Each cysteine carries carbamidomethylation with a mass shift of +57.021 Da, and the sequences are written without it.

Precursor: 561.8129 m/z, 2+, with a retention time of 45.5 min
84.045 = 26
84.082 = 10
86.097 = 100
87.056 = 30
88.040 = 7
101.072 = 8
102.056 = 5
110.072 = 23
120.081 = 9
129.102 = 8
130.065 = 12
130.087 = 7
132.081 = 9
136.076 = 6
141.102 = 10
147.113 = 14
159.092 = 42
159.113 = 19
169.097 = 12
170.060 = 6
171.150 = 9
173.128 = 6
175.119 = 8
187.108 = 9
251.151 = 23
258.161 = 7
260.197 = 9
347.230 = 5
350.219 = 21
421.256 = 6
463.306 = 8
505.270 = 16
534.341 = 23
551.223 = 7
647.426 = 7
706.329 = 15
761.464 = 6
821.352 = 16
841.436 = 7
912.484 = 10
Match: IPAEVSEHLK
Match probability: 90%
Modified residues: none; Molecular formula: C50H83N13O16; Calculated mass: 1121.6081 Da; Explained intensity: 41%; Cleavages seen: 5 of 9; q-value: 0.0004; Measured neutral mass: 1121.611 Da
Peak assignments: y1+ 147.11 | y2+ 260.20 | y7+ 841.44 | y8+ 912.48 | y9++ 505.27 | y1-H2O+ 129.10 | y1-NH3+ 130.09 | imm(E-H2O) 84.05 | imm(K-NH3) 84.08 | imm(L/I) 86.10 | imm(E) 102.06 | imm(H) 110.07

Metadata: Proteolysis: trypsin. The data were collected using HCD fragmentation.